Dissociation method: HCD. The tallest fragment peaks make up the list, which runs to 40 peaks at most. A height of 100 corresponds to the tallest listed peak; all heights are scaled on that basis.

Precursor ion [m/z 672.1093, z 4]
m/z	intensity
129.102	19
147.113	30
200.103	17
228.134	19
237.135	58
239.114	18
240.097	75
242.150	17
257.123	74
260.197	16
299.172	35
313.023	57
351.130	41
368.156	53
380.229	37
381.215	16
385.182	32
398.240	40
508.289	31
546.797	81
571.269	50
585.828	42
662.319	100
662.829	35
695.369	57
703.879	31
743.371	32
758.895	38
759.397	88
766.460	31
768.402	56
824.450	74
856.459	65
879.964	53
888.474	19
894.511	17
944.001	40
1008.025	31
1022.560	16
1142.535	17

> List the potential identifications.
- QAVVQQQQQLQQQQQQQQHLIK: 99%

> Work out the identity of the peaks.
759.397  y12-NH3++
824.450  y13++
257.123  int. QQ
695.369  y11-NH3++
879.964  y14-NH3++
944.001  y15-NH3++
398.240  b4+
380.229  b4-H2O+
299.172  b3+
385.182  int. QQQ
508.289  b5-H2O+
1008.025  y16-NH3++
766.460  y6+
703.879  y11++
147.113  y1+
228.134  int. VQ
888.474  y14++
129.102  y1-H2O+
894.511  y7+
200.103  b2+
242.150  int. QL
260.197  y2+
381.215  b4-NH3+

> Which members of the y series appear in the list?
y1, y2, y6, y7, y11, y13 and y14.